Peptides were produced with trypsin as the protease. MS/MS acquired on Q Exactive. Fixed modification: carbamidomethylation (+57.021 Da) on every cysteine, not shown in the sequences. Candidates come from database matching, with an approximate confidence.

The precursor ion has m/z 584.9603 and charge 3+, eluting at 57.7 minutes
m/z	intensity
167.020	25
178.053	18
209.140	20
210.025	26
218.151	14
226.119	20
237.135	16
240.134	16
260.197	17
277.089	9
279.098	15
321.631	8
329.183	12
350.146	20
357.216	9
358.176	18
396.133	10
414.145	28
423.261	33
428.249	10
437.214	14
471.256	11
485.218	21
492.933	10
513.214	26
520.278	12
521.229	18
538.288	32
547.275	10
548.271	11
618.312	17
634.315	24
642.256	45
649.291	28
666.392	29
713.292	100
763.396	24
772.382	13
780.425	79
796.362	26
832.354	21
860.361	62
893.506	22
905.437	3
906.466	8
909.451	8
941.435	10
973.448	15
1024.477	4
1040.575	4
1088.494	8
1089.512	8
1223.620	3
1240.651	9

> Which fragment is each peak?
713.292: b6
780.425: y6
860.361: b7
642.256: b5
423.261: y3
538.288: y4
649.291: b6-CH4SO
414.145: b3
796.362: b7-CH4SO
513.214: b4
763.396: y6-NH3
893.506: y7
485.218: a4
350.146: b3-CH4SO
209.140: internal HV-CO
260.197: y2
237.135: internal HV
279.098: internal DY
973.448: b8
437.214: internal HVEA
520.278: y4-H2O
471.256: internal INKD
492.933: y12^3+
396.133: b3-H2O
1240.651: y10
321.631: b5^2+
909.451: b8-CH4SO
1040.575: y8

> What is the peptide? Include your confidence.
M(ox)EHVEAFINKDYLK
Confidence: very strong
Probable second peptide in the scan: EKVAPLSEDFKGQMGPAAEEAK/4 at m/z 583.79, with y2 218.151, b3 357.216, b4 428.249, y5 547.275, y6 618.312, y8 772.382